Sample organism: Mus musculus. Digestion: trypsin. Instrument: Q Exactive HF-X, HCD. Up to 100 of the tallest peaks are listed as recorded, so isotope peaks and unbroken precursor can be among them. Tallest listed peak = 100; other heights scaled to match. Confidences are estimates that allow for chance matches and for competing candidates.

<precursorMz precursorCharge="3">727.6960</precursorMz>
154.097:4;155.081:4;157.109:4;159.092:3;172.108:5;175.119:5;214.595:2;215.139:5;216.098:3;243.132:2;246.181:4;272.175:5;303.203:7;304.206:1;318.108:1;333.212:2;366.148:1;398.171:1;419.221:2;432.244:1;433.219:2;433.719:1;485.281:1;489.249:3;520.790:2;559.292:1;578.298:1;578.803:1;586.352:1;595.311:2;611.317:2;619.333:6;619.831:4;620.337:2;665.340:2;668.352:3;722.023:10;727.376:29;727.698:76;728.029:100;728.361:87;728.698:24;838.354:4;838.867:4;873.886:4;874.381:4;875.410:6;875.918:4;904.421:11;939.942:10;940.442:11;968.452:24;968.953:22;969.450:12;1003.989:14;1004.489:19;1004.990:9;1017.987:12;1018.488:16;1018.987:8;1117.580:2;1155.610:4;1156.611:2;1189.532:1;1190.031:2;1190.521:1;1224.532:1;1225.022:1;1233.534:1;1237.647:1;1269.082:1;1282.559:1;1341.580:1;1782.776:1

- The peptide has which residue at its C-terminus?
  Lysine, K.

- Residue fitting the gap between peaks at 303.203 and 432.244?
  The peaks are 129.041 apart, matching glutamate (E) with residue mass 129.043.

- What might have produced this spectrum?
  1) RPWVEYENVRQEYEGVK, almost certain

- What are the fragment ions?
  246.181 = y2; 303.203 = y3; 432.244 = y4; 595.311 = y5; 611.317 = y10 2+; 668.352 = b5; 665.340 = b10 2+; 939.942 = b14 2+; 968.452 = b15 2+; 1017.987 = b16 2+; 1003.989 = y16-H2O 2+; 722.023 = parent-NH3 3+; 727.698 = parent 3+; 159.092 = Imm-W; 304.206 = y3 isotope; 728.029 = parent 3+ isotope; 728.361 = parent 3+ 2nd isotope; 728.698 = parent 3+ 3rd isotope; 940.442 = b14 2+ isotope; 968.953 = b15 2+ isotope; 969.450 = b15 2+ 2nd isotope; 1004.489 = y16-H2O 2+ isotope; 1004.990 = y16-H2O 2+ 2nd isotope; 1018.488 = b16 2+ isotope; 1018.987 = b16 2+ 2nd isotope

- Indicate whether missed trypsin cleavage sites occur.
  1 missed: after R10.